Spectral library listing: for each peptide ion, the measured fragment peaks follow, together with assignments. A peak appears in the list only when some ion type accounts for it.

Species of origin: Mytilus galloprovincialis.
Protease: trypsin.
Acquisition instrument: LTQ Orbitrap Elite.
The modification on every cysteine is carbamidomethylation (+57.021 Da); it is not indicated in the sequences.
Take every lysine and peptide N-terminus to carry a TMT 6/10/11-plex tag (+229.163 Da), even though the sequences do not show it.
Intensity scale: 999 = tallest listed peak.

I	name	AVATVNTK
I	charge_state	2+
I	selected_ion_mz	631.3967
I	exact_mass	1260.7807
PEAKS
230.170 = 999 cleaved tag;
301.207 = 490 b1;
1261.783 = 326 p;
572.360 = 288 b4;
400.275 = 283 b2;
273.212 = 223 a1;
471.313 = 206 b3;
591.366 = 202 y3;
862.516 = 191 y6;
376.276 = 127 y1;
690.436 = 126 y4;
477.324 = 123 y2;
372.281 = 116 a2;
671.426 = 115 b5;
785.469 = 98 b6;
791.482 = 81 y5;
961.587 = 79 y7;
544.365 = 62 a4;
554.348 = 48 b4-H2O
Reliability: very strong, 99%

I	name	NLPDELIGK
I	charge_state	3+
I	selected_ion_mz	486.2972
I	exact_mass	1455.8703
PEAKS
433.297 = 999 y2;
669.379 = 619 b4;
457.297 = 474 b2;
798.421 = 465 b5;
546.381 = 373 y3;
344.213 = 368 b1;
230.171 = 343 cleaved tag;
770.426 = 222 a5;
429.303 = 186 a2;
213.087 = 152 int PD;
102.055 = 112 Imm-E;
376.277 = 109 y1;
911.505 = 104 b6;
316.218 = 69 a1;
652.350 = 67 b4-NH3;
342.132 = 32 int PDE
Reliability: very strong, 99%